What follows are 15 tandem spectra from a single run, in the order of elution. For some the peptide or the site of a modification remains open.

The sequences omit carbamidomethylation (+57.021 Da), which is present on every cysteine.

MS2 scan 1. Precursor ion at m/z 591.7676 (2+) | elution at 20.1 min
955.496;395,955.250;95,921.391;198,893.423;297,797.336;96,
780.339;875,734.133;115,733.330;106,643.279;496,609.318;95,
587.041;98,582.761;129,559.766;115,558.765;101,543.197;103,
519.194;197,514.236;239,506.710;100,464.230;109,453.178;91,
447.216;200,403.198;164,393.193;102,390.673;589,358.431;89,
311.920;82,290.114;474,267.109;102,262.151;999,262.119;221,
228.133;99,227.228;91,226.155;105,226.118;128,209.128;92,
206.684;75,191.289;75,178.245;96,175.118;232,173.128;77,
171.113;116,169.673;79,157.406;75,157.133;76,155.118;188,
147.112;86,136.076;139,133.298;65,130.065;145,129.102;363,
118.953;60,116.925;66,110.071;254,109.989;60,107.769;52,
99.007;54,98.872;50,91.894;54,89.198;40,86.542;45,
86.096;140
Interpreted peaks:
175.118	y1 +R
262.151	y2 +S
514.236	y4 +HD
643.279	y5 +E
780.339	y6 +H
390.673	y6(2+)
893.423	y7 +L
447.216	y7(2+)
290.114	b2 +SW[Oxidation]
403.198	b3 +L
921.391	b7
262.119	a2
582.761	prec-18(2+)
267.109	internal HE
519.194	internal HEHD
86.096	imm L/I
110.071	imm H
Best hit: SW[Oxidation]LHEHDSR - favoured
Measured neutral mass: 1181.521 Da

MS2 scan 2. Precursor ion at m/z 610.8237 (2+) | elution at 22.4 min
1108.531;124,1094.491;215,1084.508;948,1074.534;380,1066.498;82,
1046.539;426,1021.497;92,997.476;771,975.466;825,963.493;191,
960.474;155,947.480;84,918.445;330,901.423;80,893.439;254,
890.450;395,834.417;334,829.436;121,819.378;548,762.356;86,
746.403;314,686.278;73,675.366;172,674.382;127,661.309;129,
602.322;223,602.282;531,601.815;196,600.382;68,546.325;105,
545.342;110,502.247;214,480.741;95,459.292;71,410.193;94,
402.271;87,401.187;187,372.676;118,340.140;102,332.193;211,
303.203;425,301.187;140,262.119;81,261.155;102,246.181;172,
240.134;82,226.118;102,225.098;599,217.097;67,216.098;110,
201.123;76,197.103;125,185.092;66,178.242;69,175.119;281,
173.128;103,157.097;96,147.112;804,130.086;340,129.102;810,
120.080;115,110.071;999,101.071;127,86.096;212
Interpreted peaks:
147.112	y1 +K
246.181	y2 +V
303.203	y3 +G
402.271	y4 +V
459.292	y5 +G
674.382	y7 +NT
661.309	b5
762.356	b6 +T
819.378	b7 +G
410.193	b7(2+)
918.445	b8 +V
975.466	b9 +G
1074.534	b10 +V
129.102	y1-18
130.086	y1-17
372.676	b6-18(2+)
401.187	b7-18(2+)
901.423	b8-17
890.450	a8
1046.539	a10
601.815	prec-18(2+)
86.096	imm L/I
602.322	prec-18(2+) iso1
Best hit: RNM[Dioxidation]LNTGVGVK - probable
Mods: dioxidation on M3 | Measured neutral mass: 1219.633 Da

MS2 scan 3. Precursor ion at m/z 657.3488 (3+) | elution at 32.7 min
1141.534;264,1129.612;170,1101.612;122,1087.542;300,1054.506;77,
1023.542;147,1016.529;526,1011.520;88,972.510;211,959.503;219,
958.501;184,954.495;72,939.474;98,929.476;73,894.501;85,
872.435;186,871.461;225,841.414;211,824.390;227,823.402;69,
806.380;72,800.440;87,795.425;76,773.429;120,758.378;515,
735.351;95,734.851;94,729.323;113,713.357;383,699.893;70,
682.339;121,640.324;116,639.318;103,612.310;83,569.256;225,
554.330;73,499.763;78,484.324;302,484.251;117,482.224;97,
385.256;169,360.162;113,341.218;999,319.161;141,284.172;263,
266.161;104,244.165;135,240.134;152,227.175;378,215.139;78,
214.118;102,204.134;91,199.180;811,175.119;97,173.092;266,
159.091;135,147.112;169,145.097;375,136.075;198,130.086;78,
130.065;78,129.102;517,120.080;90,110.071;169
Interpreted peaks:
147.112	y1 +K
284.172	y2 +H
484.251	y4 +AE
612.310	y5 +Q
713.357	y6 +T
841.414	y7 +Q
954.495	y8 +I
1011.520	y9 +G
872.435	y14(2+)
227.175	b2 +LL
484.324	b4 +TR
773.429	b6 +W[Oxidation]S
959.503	b7 +W
1016.529	b8 +G
1129.612	b9 +I
129.102	y1-18
130.086	y1-17
266.161	y2-18
823.402	y7-18
824.390	y7-17
734.851	y12-18(2+)
499.763	b8-18(2+)
199.180	a2
1101.612	a9
215.139	internal LT
110.071	imm H
159.091	imm W
735.351	y12-18(2+) iso1
Best hit: LLTRW[Oxidation]SWGIQTQAEHK - favoured
Measured neutral mass: 1969.025 Da

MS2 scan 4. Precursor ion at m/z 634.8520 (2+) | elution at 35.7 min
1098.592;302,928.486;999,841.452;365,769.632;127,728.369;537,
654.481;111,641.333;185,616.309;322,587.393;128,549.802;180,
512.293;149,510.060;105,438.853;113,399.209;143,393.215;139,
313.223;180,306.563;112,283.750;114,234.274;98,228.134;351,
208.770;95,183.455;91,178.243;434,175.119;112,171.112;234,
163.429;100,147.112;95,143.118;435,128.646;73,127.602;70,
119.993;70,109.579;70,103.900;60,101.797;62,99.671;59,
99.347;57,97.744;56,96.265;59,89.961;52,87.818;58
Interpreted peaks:
175.119	y1 +R
399.209	y3 +SH
512.293	y4 +I
641.333	y5 +E
728.369	y6 +S
841.452	y7 +L
928.486	y8 +S
1098.592	y10 +GL
549.802	y10(2+)
171.112	b2 +GI
228.134	b3 +G
143.118	a2
Best hit: GIGLSLSEISHR - secure
Mods: none | From protein: Phosphoserine aminotransferase (serC, A0A2D3L5L3) | Protein's organism: Prevotella intermedia | Measured neutral mass: 1267.689 Da

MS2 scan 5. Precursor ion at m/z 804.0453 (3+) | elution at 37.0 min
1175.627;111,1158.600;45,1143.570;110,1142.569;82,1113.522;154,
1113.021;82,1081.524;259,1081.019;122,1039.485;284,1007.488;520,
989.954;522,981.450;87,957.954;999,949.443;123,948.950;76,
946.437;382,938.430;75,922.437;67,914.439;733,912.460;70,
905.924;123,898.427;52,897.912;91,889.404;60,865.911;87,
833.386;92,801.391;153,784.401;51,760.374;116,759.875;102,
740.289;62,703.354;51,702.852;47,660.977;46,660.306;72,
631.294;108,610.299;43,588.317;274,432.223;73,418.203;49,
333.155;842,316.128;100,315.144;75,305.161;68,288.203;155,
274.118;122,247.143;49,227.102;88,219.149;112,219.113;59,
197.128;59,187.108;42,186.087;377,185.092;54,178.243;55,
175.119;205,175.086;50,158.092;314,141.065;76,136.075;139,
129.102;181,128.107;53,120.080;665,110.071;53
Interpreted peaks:
175.119	y1 +R
418.203	y3 +NE
1175.627	y9
588.317	y9(2+)
702.852	y11(2+) +ND
759.875	y12(2+) +N
833.386	y13(2+) +M[Oxidation]
897.912	y14(2+) +E
946.437	y15(2+) +P
989.954	y16(2+) +S
1039.485	y17(2+) +V
1113.021	y18(2+) +F
186.087	b2 +NA
333.155	b3 +F
432.223	b4 +V
784.401	y6-17
912.460	y7-17
1158.600	y9-17
801.391	y13-64(2+)
865.911	y14-64(2+)
889.404	y14-17(2+)
914.439	y15-64(2+)
957.954	y16-64(2+)
1007.488	y17-64(2+)
1081.019	y18-64(2+)
315.144	b3-18
316.128	b3-17
158.092	a2
305.161	a3
185.092	internal SP
187.108	internal VS
219.113	internal AF
219.149	internal FV-28
227.102	internal PE
247.143	internal FV
120.080	imm F
703.354	y11(2+) iso1
760.374	y12(2+) iso1
1081.524	y18-64(2+) iso1
1113.522	y18(2+) iso1
Best hit: NAFVSPEM[Oxidation]NNDFVQNLRNER - secure
Mods: oxidation on M8 | Measured neutral mass: 2409.114 Da

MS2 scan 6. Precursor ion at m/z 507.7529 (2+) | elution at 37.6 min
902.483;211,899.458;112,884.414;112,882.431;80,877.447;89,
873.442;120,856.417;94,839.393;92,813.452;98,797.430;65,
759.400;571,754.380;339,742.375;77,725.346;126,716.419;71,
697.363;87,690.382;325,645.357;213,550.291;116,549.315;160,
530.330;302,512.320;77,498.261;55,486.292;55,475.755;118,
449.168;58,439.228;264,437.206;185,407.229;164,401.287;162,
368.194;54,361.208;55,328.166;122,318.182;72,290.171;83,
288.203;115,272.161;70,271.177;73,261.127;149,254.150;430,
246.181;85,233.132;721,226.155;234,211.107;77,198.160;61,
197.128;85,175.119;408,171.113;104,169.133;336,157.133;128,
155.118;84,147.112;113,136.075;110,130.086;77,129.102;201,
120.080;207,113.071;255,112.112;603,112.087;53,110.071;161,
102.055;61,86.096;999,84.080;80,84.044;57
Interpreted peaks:
147.112	y1 +K
290.171	y2 +E[Methyl]
697.363	y5 +YLM
754.380	y6 +G
261.127	b2 +M[Oxidation]L
129.102	y1-18
130.086	y1-17
272.161	y2-18
197.128	b2-64
254.150	b3-64
233.132	a2
475.755	prec-64(2+)
84.080	imm K-17
86.096	imm L/I
136.075	imm Y
Best hit: M[Oxidation]LGYLME[Methyl]K - uncertain
Measured neutral mass: 1013.491 Da

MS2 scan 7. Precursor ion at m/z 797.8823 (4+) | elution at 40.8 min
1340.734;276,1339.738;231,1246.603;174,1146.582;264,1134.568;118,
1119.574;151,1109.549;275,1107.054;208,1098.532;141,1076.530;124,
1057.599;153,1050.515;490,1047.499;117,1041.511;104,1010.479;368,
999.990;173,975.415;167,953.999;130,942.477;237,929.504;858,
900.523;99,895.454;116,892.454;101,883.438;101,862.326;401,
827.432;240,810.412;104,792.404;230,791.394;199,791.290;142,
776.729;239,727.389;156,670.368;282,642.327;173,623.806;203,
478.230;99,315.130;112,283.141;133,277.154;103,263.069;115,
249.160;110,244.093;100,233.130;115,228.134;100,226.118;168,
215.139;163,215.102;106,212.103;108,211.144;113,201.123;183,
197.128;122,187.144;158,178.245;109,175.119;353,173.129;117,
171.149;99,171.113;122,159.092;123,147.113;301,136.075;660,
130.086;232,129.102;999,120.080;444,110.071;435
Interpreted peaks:
175.119	y1 +R
929.504	y7
1057.599	y8 +K
1339.738	y11 +PNA
670.368	y11(2+)
727.389	y12(2+) +N
827.432	y14(2+) +AE
942.477	y16(2+) +TE
999.990	y17(2+) +D
1050.515	y18(2+) +T
1107.054	y19(2+) +L
215.102	b2 +VD
791.290	b7
862.326	b8 +A
975.415	b9 +L
283.141	y4-17(2+)
883.438	y15-17(2+)
1041.511	y18-18(2+)
187.144	internal LT-28
197.128	internal LT-18
212.103	internal NP
215.139	internal LT
244.093	internal EN
249.160	internal YL-28
263.069	internal DM[Oxidation]
277.154	internal YL
315.130	internal AEN
110.071	imm H
136.075	imm Y
1340.734	y11 iso1
Best hit: VDM[Oxidation]DAENALLTDTEAENPNAKPHIMYLR isolated at M+1 - probable
Mods: oxidation on M3 | Measured neutral mass: 3187.500 Da (M+1 peak)

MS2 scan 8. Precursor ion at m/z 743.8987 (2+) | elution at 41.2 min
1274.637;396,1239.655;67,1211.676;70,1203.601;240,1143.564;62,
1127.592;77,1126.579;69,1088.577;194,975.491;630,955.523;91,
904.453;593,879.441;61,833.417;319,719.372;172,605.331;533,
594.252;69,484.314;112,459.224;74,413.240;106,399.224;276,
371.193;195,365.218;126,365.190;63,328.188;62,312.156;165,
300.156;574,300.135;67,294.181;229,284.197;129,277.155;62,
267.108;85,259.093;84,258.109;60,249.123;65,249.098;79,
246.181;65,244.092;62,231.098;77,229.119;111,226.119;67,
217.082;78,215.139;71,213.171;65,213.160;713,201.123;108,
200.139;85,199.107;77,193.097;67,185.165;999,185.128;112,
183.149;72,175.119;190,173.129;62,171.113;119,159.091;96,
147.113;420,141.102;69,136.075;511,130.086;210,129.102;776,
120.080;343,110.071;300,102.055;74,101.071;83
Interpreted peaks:
147.113	y1 +K
294.181	y2 +F
365.218	y3 +A
605.331	y5 +PE[Methyl]
719.372	y6 +N
833.417	y7 +N
904.453	y8 +A
975.491	y9 +A
1088.577	y10 +L
1203.601	y11 +D
1274.637	y12 +A
213.160	b2 +VL
284.197	b3 +A
399.224	b4 +D
129.102	y1-18
130.086	y1-17
277.155	y2-17
185.165	a2
185.128	internal LA
201.123	internal DL-28
229.119	internal DL
300.156	internal LAD
312.156	internal PE[Methyl]A
371.193	internal ADLA
413.240	internal LADL
459.224	internal PE[Methyl]AF
120.080	imm F
Best hit: VLADLAANNPE[Methyl]AFK - probable
Mods: methylation on E11 | From protein: Large ribosomal subunit protein bL20 (prlT, A0A0H5B4H1) | Protein's organism: Prevotella intermedia | Measured neutral mass: 1485.783 Da

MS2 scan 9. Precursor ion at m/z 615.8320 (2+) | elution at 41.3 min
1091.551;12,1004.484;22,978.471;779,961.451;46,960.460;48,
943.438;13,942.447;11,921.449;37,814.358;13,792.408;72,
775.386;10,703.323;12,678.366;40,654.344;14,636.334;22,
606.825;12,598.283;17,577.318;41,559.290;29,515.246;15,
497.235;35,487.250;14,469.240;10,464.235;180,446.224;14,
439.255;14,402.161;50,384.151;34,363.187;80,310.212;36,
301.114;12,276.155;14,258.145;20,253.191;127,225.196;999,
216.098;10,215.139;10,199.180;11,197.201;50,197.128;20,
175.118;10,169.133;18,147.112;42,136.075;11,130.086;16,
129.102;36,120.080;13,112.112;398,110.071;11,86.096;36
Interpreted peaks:
147.112	y1 +K
276.155	y2 +E
363.187	y3 +S
464.235	y4 +T
577.318	y5 +I
678.366	y6 +T
792.408	y7 +N
921.449	y8 +E
978.471	y9 +G
1091.551	y10 +I
253.191	b2 +[Delta:H(2)C(2)]-LI
310.212	b3 +G
439.255	b4 +E
654.344	b6 +NT
129.102	y1-18
130.086	y1-17
258.145	y2-18
446.224	y4-18
775.386	y7-17
960.460	y9-18
961.451	y9-17
636.334	b6-18
112.112	a1
225.196	a2
606.825	prec-18(2+)
197.128	internal TI-18
215.139	internal TI
216.098	internal NT
301.114	internal GEN
402.161	internal GENT
86.096	imm L/I
Best hit: [Delta:H(2)C(2)]-LIGENTITSEK - favoured
Measured neutral mass: 1229.649 Da

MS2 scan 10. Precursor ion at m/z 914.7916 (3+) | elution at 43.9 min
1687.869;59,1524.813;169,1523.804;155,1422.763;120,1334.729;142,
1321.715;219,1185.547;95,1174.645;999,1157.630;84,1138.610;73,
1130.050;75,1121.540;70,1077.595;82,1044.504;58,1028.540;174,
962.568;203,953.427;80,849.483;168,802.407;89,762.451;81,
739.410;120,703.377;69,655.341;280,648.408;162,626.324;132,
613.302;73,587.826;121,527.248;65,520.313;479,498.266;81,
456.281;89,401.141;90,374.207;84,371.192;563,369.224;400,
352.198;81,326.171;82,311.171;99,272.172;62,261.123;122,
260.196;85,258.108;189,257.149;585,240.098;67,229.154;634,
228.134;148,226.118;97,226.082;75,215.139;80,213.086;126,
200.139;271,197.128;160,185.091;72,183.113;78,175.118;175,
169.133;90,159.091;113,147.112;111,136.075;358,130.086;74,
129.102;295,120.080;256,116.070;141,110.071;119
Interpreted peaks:
147.112	y1 +K
260.196	y2 +L
520.313	y4 +PY
648.408	y5 +K
762.451	y6 +N
849.483	y7 +S
962.568	y8 +L
1077.595	y9 +D
1174.645	y10 +P
587.826	y10(2+)
1321.715	y11 +F
1422.763	y12 +T
1523.804	y13 +T
1130.050	y20(2+)
257.149	b2 +LE[Methyl]
371.192	b3 +N
129.102	y1-18
130.086	y1-17
1157.630	y10-17
703.377	y12-17(2+)
1121.540	y20-17(2+)
229.154	a2
185.091	internal PD-28
197.128	internal IT-18
200.139	internal NI-28
213.086	internal PD
215.139	internal IT
228.134	internal NI
240.098	internal E[Methyl]N-18
258.108	internal E[Methyl]N
261.123	internal PY
326.171	internal PDL
374.207	internal PYL
401.141	internal GNND
527.248	internal PDLSN
655.341	internal PDLSNK
120.080	imm F
136.075	imm Y
1524.813	y13 iso1
Best hit: LE[Methyl]NITAGNNDYTTFPDLSNKPYLK - probable
Mods: methylation on E2 | Measured neutral mass: 2741.353 Da

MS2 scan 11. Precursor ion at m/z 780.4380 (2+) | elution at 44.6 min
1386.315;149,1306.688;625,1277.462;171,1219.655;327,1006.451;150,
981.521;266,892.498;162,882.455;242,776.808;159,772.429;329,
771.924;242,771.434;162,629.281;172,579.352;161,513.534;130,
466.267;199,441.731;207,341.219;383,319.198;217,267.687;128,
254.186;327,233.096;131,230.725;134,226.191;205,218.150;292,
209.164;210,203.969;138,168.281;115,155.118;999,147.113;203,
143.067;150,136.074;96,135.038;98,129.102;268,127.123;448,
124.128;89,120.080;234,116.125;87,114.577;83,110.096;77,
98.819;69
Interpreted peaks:
147.113	y1 +K
218.150	y2 +A
319.198	y3 +T
466.267	y4 +F
579.352	y5 +I
1219.655	y11
1306.688	y12 +S
155.118	b1 +[Delta:H(2)C(2)]-K
254.186	b2 +V
341.219	b3 +S
882.455	b8
441.731	b8(2+)
981.521	b9 +V
129.102	y1-18
127.123	a1
226.191	a2
771.434	prec-18(2+)
771.924	prec-17(2+)
120.080	imm F
772.429	prec-17(2+) iso1
Best hit: [Delta:H(2)C(2)]-KVSPTEVDVIFTAK - probable
Mods: an acetaldehyde adduct on the N-terminus | Measured neutral mass: 1558.861 Da

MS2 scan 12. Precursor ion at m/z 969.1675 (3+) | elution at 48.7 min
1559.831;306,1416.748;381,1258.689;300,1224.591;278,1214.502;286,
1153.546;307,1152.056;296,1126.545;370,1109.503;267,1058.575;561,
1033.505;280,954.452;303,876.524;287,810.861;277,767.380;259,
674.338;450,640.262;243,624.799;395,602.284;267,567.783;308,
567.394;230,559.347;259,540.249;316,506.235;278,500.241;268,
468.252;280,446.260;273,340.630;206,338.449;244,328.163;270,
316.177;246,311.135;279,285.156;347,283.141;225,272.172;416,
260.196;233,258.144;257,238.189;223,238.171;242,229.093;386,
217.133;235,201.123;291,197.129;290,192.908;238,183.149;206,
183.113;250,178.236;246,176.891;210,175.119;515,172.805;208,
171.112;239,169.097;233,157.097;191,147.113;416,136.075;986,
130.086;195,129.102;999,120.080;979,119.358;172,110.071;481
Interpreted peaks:
147.113	y1 +K
260.196	y2 +L
446.260	y4 +AD
559.347	y5 +L
1058.575	y10
1258.689	y12 +SL
1416.748	y14 +GT
157.097	b1 +[Formyl]-K
567.783	b10(2+)
624.799	b11(2+) +N
674.338	b12(2+) +V
130.086	y1-17
129.102	a1
258.144	internal SLG
285.156	internal NVA
328.163	internal NNV
110.071	imm H
Best hit: [Formyl]-KHSEPATQINNVAAGTSLGDLDVLADLK - outside chance or K[Formyl]HSEPATQINNVAAGTSLGDLDVLADLK - outside chance
The peaks do not settle the modification site.
Measured neutral mass: 2904.481 Da

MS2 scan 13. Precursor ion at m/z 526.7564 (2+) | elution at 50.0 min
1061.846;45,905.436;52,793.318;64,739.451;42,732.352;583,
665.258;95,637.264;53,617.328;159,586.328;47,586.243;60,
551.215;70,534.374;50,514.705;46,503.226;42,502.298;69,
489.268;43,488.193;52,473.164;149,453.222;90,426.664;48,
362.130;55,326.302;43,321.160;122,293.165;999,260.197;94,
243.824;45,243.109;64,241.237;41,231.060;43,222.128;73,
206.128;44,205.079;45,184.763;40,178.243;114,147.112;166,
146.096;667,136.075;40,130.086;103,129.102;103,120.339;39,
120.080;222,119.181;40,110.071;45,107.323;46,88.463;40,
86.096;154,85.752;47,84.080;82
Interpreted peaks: none
Best hit: unidentified
Measured neutral mass: 1051.498 Da

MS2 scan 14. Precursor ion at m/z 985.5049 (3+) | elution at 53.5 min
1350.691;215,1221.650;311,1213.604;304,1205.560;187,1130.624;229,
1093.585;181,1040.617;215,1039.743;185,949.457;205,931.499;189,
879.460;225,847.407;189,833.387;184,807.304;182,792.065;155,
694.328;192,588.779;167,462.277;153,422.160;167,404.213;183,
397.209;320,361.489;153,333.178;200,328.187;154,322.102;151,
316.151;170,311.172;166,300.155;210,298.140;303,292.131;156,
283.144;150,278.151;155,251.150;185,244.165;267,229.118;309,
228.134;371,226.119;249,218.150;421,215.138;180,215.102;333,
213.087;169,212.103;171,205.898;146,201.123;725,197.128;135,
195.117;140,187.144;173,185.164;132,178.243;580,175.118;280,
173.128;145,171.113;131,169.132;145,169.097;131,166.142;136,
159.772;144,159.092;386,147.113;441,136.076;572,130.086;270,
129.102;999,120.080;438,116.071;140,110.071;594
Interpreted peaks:
147.113	y1 +K
218.150	y2 +A
333.178	y3 +D
404.213	y4 +A
879.460	y8
1093.585	y10 +TL
1221.650	y12 +GA
1350.691	y13 +E
1213.604	y22(2+)
215.102	b2 +VD
328.187	b3 +L
129.102	y1-18
130.086	y1-17
201.123	y2-17
316.151	y3-17
397.209	b4-18
300.155	internal LEG
110.071	imm H
120.080	imm F
136.076	imm Y
Best hit: VDLSLSGIYYHNQLEGATLNTFLADAK isolated at M+1 - probable
Mods: none | Measured neutral mass: 2953.493 Da (M+1 peak)

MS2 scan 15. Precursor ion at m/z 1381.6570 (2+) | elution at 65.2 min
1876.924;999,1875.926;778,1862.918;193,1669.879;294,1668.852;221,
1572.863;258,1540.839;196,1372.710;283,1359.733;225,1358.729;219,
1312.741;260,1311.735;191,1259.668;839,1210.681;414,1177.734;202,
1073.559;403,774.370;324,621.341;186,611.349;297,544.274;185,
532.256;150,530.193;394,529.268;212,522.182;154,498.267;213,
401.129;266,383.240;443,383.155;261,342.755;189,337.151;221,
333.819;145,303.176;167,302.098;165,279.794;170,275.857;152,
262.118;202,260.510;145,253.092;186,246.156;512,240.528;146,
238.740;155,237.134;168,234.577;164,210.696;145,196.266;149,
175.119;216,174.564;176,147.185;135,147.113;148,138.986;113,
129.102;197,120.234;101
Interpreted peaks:
147.113	y1 +K
383.240	y3 +HV
498.267	y4 +D
611.349	y5 +L
1073.559	y9
1259.668	y11 +SV
1358.729	y12 +V
1572.863	y14 +TL
302.098	b3 +EDG
129.102	y1-18
383.155	b4-18
530.193	b5-18
1359.733	y12 iso1
Best hit: EDGVM[Oxidation]YGEEYTLVSVADYILDHVK isolated at M+1 - probable
Mods: oxidation on M5 | Measured neutral mass: 2761.299 Da (M+1 peak)

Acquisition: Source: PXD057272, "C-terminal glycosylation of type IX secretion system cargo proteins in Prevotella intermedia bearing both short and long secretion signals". The sample derives from Prevotella intermedia ATCC 25611 = DSM 20706. Sample conditions: strain: ATCC 25611; medium: brain-heart infusion and tryptic soy broth with hemin, vitamin K and cysteine; time: 24 h growth. Protein digestion was performed with trypsin. Analysis was carried out on Orbitrap Fusion Lumos.